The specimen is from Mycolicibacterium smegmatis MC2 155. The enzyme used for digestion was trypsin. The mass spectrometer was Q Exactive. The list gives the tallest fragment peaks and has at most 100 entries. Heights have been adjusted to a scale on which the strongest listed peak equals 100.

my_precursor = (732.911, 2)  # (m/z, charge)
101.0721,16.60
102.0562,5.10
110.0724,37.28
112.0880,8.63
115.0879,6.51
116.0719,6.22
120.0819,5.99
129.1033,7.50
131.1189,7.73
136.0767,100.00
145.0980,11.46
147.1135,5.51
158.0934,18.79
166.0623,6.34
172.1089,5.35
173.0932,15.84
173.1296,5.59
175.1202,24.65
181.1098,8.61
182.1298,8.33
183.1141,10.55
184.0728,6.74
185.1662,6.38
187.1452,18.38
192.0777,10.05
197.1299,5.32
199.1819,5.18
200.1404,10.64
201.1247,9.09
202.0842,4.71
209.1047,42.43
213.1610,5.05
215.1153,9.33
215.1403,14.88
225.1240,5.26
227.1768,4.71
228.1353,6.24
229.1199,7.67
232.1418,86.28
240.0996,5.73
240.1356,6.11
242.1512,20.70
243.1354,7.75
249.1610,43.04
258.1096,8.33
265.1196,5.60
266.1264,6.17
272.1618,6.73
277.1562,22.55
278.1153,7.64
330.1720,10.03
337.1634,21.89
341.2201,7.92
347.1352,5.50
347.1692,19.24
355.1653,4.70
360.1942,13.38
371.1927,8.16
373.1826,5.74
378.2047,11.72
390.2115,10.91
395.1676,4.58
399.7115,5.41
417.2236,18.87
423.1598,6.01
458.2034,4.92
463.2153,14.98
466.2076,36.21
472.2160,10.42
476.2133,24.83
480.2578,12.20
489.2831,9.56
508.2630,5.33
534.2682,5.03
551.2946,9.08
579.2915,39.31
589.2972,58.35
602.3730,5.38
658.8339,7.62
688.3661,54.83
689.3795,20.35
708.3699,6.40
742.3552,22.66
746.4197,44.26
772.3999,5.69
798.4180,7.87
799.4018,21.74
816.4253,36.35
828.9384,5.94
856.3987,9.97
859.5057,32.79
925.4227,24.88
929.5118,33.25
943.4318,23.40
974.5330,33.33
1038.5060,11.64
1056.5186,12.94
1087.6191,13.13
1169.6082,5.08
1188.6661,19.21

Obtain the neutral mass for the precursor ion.
The calculation (m/z − 1.00728) × 2 returns 1463.807 Da.

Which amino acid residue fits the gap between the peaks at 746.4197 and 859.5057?
Between the peaks lies a gap of 113.0860, matching leucine or isoleucine (L/I), for which the residue mass is 113.0841.

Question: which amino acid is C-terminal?
Arginine (R)

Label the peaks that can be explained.
imm. Y 136.0767, y8 746.4197, a2 249.1610, y10 974.5330, y9 859.5057, y1 175.1202, b2 277.1562, y12 1188.6661, y1-NH3 158.0934, b3-H2O 360.1942, y11 1087.6191, b3 378.2047, y4 390.2115, y5 489.2831, imm. R-NH3 112.0880, internal-LVAG 341.2201, internal-VAG 228.1353, y4-NH3 373.1826

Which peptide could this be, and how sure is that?
LYTLDLGSLVAGSR (confidence 0.99)

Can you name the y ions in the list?
y1, y4, y5, y8, y9, y10, y11 and y12.

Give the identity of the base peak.
The peak at m/z 136.0767 comes from imm. Y, that is, the immonium ion of tyrosine.

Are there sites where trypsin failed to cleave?
Missed cleavages: none.

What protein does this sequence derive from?
ATP-dependent Clp protease ATP-binding subunit ClpC1 (clpC1, A0R574), residues 247 to 260.